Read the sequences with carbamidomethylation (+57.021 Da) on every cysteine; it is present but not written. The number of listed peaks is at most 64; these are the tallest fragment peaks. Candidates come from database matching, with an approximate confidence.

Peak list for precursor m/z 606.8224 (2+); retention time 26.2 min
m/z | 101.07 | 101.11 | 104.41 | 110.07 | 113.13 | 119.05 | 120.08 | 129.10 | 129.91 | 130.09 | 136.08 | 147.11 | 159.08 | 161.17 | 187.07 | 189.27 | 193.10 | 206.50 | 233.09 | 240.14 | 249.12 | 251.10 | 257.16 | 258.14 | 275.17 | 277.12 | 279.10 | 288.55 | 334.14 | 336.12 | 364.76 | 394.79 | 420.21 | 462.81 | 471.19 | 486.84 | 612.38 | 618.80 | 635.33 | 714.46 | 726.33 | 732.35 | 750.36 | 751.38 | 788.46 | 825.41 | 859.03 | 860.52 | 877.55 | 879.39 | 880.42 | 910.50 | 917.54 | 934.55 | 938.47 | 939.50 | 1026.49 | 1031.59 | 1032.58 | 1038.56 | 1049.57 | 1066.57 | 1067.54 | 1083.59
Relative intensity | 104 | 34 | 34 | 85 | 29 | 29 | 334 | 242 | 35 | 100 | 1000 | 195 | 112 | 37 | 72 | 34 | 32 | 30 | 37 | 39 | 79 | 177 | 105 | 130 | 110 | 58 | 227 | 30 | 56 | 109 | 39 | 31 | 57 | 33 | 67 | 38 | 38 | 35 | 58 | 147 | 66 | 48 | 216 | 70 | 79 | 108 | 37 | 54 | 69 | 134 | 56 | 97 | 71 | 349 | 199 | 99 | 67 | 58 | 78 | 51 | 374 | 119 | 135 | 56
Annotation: 147.11 -> y1 +K; 275.17 -> y2 +Q; 714.46 -> y6; 934.55 -> y8 +GY; 1049.57 -> y9 +D; 279.10 -> b2 +YD; 336.12 -> b3 +G; 726.33 -> b6 +YAR; 938.47 -> b8 +VI; 129.10 -> y1-H2O; 130.09 -> y1-NH3; 257.16 -> y2-H2O; 258.14 -> y2-NH3; 251.10 -> a2; 101.07 -> imm(Q); 101.11 -> imm(K); 136.08 -> imm(Y)
Potential peptides:
- YDGYARVIQK, 0.99
Modified residues: none
Theoretical neutral mass: 1211.6299 Da
Precursor mass error: +0.3 ppm
Backbone bonds with an ion: 7 of 9
Protein match: Unconventional myosin-Ie (MYO1E, Q12965)
Location: 695-704
Measured neutral mass: 1211.630 Da
Residues the ladder does not order: A5-R6, V7-I8

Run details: The sample analysed here came from Homo sapiens. Protein cleavage by trypsin. Fragmentation type: HCD.